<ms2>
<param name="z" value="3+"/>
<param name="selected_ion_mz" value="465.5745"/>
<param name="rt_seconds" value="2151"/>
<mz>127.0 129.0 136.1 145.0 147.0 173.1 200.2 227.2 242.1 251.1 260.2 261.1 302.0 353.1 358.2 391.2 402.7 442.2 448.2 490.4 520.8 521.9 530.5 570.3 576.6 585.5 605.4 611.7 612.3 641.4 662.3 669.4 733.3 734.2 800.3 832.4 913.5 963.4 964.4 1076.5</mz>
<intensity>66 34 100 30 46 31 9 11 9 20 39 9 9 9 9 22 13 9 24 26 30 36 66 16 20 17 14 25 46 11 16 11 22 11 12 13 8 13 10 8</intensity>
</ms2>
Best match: GDYQRIGDVMLK (almost certain)
Modified residues: none
Formula: C60H99N17O19S
Precursor error: -0.5 ppm
Matched intensity: 58%
Backbone bonds with an ion: 9 of 11
Source protein: FERM, ARHGEF and pleckstrin domain-containing protein 1 (Farp1, F8VPU2)
Labelled peaks:
| m/z | ion |
|---|---|
| 147.0 | y1 +K |
| 260.2 | y2 +L |
| 391.2 | y3 +M |
| 490.4 | y4 +V |
| 605.4 | y5 +D |
| 662.3 | y6 +G |
| 530.5 | y9++ +QRI |
| 612.3 | y10++ +Y |
| 669.4 | y11++ +D |
| 173.1 | b2 +GD |
| 733.3 | b6 |
| 129.0 | y1-H2O |
| 242.1 | y2-H2O |
| 913.5 | y8-H2O |
| 358.2 | b6-H2O++ |
| 145.0 | a2 |
| 136.1 | imm(Y) |
| 734.2 | b6 iso1 |

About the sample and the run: The specimen is from Mus musculus. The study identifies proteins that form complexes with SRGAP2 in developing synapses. Sample conditions: strain: Swiss; material: brain synaptic membrane fraction; time: postnatal day 15; extract: co-immunoprecipitation, on-bead tryptic digest. The protein sample was treated with trypsin for digestion. Spectra from Orbitrap Fusion, fragmentation method HCD. Low-resolution MS/MS; allow 0.5 m/z on fragment masses.